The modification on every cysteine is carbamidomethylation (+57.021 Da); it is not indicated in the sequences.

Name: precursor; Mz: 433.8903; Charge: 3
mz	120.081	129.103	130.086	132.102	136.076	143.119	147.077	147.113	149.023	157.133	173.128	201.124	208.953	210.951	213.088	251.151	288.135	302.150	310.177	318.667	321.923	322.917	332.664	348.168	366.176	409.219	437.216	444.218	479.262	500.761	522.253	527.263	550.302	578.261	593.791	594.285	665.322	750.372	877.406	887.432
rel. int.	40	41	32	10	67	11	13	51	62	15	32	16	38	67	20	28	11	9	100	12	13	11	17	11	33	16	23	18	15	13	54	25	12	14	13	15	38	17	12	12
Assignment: IADLHLDPDYK
Posterior probability: 99%
Other possibilities: none in contention
Modifications: none | Theoretical neutral mass: 1298.6507 Da | Mass error: -1.2 ppm | Source protein: Acid sphingomyelinase-like phosphodiesterase 3b (SMPDL3B, Q92485) | Protein's organism: Homo sapiens | Measured neutral mass: 1298.649 Da | Order not shown by the fragments: A2-D3, L6-D7, P8-D9
Fragment matches: 147.11 -> y1, 310.18 -> y2, 522.25 -> y4, 750.37 -> y6, 887.43 -> y7, 444.22 -> y7++, 500.76 -> y8++, 593.79 -> y10++, 550.30 -> b5, 129.10 -> y1-H2O, 130.09 -> y1-NH3, 147.08 -> y2-NH3++, 157.13 -> a2, 366.18 -> int DLH, 437.22 -> int ADLH, 479.26 -> int DLHL, 136.08 -> immonium Y

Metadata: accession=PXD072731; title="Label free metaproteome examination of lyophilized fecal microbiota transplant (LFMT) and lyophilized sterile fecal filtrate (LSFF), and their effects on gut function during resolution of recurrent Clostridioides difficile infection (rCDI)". Species of origin: Homo sapiens. Proteolytic enzyme: trypsin. Data were collected with HCD fragmentation on Orbitrap Exploris 480.